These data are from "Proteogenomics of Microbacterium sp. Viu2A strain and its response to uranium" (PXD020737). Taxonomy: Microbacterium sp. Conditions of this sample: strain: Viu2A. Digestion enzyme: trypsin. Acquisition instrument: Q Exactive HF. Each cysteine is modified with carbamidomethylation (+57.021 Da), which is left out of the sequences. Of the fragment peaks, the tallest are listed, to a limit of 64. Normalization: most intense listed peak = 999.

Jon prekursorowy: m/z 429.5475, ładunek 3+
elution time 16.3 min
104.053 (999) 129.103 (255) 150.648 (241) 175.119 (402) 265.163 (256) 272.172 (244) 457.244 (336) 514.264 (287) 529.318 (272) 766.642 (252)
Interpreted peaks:
- y1 +R, 175.119
- y2 +P, 272.172
- y4 +TR, 529.318
- y4^2, 265.163
- y8^2, 457.244
- y9^2 +N, 514.264
- imm(M), 104.053
Candidate sequences:
1) MQNPATDTRPR [99%]
Mods: none
Elemental formula: C51H87N19O18S
Error: +0.7 ppm
Backbone bonds with an ion: 5 of 10
Measured neutral mass: 1285.621 Da
Order taken from the database: M1-Q2, P4-D7, T8-R9